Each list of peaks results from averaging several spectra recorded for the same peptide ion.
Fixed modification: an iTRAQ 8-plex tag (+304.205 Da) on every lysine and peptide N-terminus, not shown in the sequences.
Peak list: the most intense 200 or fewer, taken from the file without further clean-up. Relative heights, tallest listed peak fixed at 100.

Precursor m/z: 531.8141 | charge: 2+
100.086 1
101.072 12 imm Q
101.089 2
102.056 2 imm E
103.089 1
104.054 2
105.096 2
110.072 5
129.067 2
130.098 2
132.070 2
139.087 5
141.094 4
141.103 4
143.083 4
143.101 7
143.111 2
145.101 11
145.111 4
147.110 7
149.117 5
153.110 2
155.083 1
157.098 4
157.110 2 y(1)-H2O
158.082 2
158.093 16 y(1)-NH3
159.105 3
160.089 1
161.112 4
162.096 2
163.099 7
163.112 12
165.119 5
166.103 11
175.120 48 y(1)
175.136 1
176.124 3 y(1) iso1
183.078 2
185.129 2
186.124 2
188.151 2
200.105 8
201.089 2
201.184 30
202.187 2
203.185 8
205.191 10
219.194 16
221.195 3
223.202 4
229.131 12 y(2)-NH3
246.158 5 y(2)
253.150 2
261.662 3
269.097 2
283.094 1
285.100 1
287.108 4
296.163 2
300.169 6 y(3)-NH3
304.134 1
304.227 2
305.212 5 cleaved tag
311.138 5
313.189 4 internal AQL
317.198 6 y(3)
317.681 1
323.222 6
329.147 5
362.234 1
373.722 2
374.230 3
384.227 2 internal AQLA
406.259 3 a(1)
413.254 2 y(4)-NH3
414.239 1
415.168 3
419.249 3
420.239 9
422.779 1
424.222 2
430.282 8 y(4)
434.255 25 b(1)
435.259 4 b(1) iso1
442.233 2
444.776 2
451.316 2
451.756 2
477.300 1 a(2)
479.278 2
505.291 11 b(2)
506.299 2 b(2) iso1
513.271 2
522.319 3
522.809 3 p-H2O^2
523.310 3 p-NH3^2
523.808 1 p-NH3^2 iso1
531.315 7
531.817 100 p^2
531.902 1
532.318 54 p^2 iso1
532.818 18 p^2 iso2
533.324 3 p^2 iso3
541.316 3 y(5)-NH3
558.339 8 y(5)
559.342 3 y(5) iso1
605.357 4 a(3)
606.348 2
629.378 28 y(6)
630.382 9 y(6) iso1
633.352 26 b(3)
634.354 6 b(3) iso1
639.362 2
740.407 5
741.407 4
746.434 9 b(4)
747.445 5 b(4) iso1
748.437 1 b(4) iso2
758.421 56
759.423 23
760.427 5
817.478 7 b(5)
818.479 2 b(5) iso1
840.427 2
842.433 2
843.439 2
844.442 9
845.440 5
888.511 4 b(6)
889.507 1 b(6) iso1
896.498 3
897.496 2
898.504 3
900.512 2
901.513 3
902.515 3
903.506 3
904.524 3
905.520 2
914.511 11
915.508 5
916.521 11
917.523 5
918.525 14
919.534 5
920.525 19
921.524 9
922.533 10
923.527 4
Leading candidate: EAQLAAR
Match probability: 99%
Alternative assignments: n/a
Monoisotopic mass: 1061.6136 Da
Cleavages seen: 6 of 6
Organism: Escherichia coli

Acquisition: Source organism: Escherichia coli. Fragment ions were generated by HCD.